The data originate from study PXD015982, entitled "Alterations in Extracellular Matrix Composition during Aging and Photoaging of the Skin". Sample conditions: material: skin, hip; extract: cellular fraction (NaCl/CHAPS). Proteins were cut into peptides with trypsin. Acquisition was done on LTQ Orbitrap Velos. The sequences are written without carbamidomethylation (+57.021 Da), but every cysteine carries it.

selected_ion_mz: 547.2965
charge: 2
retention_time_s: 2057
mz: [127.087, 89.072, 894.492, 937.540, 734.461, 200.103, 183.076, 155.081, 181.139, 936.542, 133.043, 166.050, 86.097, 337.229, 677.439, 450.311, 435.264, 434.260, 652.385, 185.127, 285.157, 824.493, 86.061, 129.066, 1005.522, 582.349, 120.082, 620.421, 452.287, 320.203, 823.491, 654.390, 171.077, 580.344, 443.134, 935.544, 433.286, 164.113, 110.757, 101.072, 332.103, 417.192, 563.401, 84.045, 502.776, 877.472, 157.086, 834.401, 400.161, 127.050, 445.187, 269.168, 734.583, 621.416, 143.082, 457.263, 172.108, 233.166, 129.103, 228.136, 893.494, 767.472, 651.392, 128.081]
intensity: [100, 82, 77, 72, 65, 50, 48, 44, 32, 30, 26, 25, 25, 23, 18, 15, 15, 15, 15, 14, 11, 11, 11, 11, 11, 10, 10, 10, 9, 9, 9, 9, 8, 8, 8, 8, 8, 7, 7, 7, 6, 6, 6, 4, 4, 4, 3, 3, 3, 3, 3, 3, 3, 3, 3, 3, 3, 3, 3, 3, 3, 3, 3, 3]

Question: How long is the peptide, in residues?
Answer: Residue count: 11.

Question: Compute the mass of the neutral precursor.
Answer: M = (m/z − 1.00728) × 2 = 1092.578 Da.

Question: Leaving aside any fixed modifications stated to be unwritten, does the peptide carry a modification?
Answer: Yes. What should be reported: a heavy SILAC label on R11.

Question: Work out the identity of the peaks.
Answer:
  894.492 y9
  734.461 y8
  200.103 b2
  183.076 b2-NH3
  181.139 y1
  133.043 immonium C(cam)
  86.097 immonium L/I
  337.229 y3
  677.439 y7
  450.311 y4
  285.157 internal GGGL
  1005.522 y10-NH3
  620.421 y6
  320.203 y3-NH3
  433.286 y4-NH3
  164.113 y1-NH3
  101.072 immonium Q
  332.103 internal CGGG
  563.401 y5
  84.045 immonium Q-NH3
  877.472 y9-NH3
  172.108 a2
  228.136 internal GGL

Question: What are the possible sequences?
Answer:
  AQCGGGLLGVR[Label:13C(6)] [confident, 99%]

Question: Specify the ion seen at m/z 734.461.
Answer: The peak at m/z 734.461 belongs to y8, i.e. the last 8 residues (GGGLLGVR), charge 1+.

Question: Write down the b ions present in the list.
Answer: b2.

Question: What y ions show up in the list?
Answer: y1, y3, y4, y5, y6, y7, y8 and y9.

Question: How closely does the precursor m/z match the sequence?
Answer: The calculated value is m/z 547.2975, and the resulting error is -1.9 ppm.